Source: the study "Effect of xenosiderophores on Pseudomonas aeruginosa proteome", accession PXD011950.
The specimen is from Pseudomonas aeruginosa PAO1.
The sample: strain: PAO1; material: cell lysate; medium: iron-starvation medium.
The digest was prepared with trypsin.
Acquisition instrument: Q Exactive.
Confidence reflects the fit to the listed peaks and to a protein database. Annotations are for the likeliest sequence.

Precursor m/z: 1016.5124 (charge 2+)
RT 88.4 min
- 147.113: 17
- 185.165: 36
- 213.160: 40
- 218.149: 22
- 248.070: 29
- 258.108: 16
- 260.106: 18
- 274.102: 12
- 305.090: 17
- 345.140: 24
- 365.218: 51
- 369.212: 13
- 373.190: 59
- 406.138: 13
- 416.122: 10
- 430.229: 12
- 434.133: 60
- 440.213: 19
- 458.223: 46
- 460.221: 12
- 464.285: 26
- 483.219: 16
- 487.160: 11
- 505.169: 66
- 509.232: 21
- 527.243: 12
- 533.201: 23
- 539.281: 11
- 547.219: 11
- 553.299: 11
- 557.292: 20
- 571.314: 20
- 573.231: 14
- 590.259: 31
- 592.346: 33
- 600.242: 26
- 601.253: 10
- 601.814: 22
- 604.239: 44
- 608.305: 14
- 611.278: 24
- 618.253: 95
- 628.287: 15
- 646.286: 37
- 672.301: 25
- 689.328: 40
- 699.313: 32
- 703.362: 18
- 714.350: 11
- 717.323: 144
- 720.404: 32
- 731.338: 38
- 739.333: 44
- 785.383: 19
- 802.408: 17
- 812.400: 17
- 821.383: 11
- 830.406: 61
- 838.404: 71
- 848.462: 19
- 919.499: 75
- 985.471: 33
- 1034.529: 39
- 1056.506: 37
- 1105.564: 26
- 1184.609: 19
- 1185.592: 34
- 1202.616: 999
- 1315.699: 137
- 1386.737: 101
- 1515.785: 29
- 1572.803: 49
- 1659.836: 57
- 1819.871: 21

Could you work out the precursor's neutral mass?
It is 2031.010 Da, since (m/z − 1.00728) × 2 gives that value.

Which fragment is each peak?
1202.616 is y11, 717.323 is b7, 1315.699 is y12, 1386.737 is y13, 919.499 is y8, 830.406 is b8, 434.133 is int C[+57.0215]SGE, 373.190 is b3, 1659.836 is y16, 365.218 is y3, 1572.803 is y15, 689.328 is a7, 213.160 is b2, 1034.529 is y9, 646.286 is b6, 185.165 is a2, 1185.592 is y11-NH3, 592.346 is y5, 720.404 is y6, 699.313 is b7-H2O, 1515.785 is y14, 248.070 is int C[+57.0215]S, 1105.564 is y10, 464.285 is y4, 611.278 is int PADAQQ, 345.140 is int SGEA, 601.814 is y11 2+, 218.149 is y2, 1819.871 is y17, 1184.609 is y11-H2O, 848.462 is y7, 260.106 is int VC[+57.0215], 147.113 is y1, 812.400 is b8-H2O, 305.090 is int C[+57.0215]SG, 802.408 is a8, 258.108 is int GEA, 483.219 is int PADAQ, 274.102 is int SGE, 460.221 is b4

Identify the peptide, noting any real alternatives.
IVC[+57.0215]SGEALPADAQQQVFAK
Match confidence: 99%
Close rivals: -